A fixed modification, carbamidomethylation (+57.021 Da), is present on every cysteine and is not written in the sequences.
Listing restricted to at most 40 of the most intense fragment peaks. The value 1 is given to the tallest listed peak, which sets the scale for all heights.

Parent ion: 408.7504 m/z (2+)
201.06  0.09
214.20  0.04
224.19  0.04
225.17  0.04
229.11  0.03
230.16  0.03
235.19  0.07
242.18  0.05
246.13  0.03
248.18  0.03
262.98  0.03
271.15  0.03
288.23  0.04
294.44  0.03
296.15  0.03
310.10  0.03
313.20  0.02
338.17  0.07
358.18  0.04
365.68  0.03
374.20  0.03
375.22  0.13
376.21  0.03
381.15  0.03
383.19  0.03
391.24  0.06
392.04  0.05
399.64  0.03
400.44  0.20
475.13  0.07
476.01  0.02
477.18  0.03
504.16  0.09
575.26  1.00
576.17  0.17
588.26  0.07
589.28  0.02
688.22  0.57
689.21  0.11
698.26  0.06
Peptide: KIAESIR, probability 98%
Molecular formula: C35H65N11O11; Cleavages seen: 4 of 6; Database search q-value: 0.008; Source protein: scyllo-inositol 2-dehydrogenase (NADP(+)) IolW (iolW, O32223); Position in protein: 316-322; Organism: Bacillus subtilis; Neutral mass: 815.486 Da; Stretches of unproven order: S5-R7
Annotated peaks: 214.20: a2 | 224.19: b2-H2O | 225.17: b2-NH3 | 242.18: b2 | 271.15: y2-NH3 | 296.15: b3-NH3 | 313.20: b3 | 358.18: y3-NH3 | 375.22: y3 | 376.21: y3 isotope | 504.16: y4 | 575.26: y5 | 576.17: y5 isotope | 688.22: y6 | 689.21: y6 isotope

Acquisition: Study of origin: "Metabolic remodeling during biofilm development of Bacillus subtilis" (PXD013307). The sample is from Bacillus subtilis subsp. subtilis NCIB 3610 = ATCC 6051 = DSM 10. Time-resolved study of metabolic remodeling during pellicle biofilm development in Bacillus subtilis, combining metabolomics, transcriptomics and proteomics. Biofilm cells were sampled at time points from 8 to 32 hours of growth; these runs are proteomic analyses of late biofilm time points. Experimental condition: strain: NCIB 3610; material: pellicle biofilm cells; time: 32 h. Proteins were cut into peptides with trypsin. Fragmentation mode: HCD. Expect fragment mass errors of up to 0.5 m/z.